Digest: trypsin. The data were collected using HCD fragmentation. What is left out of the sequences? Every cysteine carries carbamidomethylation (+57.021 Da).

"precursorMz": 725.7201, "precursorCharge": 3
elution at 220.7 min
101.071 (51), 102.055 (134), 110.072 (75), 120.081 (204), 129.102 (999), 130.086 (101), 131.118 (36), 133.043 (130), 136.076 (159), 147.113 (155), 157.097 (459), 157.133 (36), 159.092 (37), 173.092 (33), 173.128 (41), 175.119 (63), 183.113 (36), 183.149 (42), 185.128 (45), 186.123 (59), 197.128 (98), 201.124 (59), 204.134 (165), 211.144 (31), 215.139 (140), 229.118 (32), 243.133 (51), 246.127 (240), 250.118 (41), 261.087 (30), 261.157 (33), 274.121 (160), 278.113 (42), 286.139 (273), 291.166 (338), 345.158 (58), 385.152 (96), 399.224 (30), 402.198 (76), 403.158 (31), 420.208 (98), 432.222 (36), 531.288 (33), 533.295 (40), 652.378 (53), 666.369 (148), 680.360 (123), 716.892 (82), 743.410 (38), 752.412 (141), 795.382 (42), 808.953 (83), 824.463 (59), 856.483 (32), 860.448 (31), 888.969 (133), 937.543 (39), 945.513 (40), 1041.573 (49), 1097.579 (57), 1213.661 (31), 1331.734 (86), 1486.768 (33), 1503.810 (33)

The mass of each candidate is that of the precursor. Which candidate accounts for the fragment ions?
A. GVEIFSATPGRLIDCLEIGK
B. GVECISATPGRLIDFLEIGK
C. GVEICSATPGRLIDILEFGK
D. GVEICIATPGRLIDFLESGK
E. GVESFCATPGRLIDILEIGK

D
Ion matches (b and y): 7 for A, 6 for B, 8 for C, 18 for D and 5 for E.

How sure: confident
Peak assignments: y1 (147.11); y2 (204.13); y3 (291.17); y4 (420.21); y5 (533.30); y6 (680.36); y7 (795.38); y12 (1331.73); y12^2 (666.37); y13^2 (716.89); y14 (1503.81); y14^2 (752.41); y15^2 (808.95); y16^2 (888.97); y17^2 (945.51); b2 (157.10); b3 (286.14); b4 (399.22); y1-NH3 (130.09); y2-H2O (186.12); y4-H2O (402.20); y14-H2O^2 (743.41); a2 (129.10); int. IA-CO (157.13); int. AT (173.09); int. IA (185.13); int. VE-CO (201.12); int. EI-CO (215.14); int. VE (229.12); int. EI (243.13); int. IC-CO (246.13); int. FL (261.16); int. IC (274.12); int. CIA (345.16); int. PGRLID (652.38); E immonium (102.06); F immonium (120.08); C(cam) immonium (133.04)